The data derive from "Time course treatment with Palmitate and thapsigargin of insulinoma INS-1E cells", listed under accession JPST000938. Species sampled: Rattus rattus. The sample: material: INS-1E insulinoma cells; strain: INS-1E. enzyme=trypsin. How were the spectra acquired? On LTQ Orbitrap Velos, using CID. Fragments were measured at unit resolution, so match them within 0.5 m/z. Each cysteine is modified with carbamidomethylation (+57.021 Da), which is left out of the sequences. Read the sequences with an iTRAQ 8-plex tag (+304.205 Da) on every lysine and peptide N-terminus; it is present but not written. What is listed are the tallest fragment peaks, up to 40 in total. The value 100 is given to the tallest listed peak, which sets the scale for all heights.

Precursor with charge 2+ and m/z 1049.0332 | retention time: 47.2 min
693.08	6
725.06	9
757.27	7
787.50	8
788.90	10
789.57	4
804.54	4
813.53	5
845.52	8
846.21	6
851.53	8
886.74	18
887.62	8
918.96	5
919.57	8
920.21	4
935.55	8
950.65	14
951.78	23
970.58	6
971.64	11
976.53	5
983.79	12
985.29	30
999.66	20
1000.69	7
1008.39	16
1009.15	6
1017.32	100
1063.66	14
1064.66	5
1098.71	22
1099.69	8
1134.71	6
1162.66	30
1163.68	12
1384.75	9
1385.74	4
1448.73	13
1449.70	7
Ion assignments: 935.55 y8, 851.53 b4, 950.65 b5, 1063.66 b6, 1162.66 b7, 1448.73 b10, 725.06 b10 2+, 788.90 b11 2+, 983.79 b14 2+, 1134.71 a7, 1064.66 b6 M+1, 1163.68 b7 M+1, 1449.70 b10 M+1
Assignment: RM(+15.99)NEVIVGNDQLM(+15.99)EI
Conf.: 99%
Mods: oxidation on M2 and oxidation on M13
Calculated mass: 2096.0549 Da
Error: -1.4 ppm
Cleavages seen: 7 of 14
Source protein: Translation initiation factor eIF2B subunit gamma (Eif2b3, P70541)
Precursor neutral mass: 2096.052 Da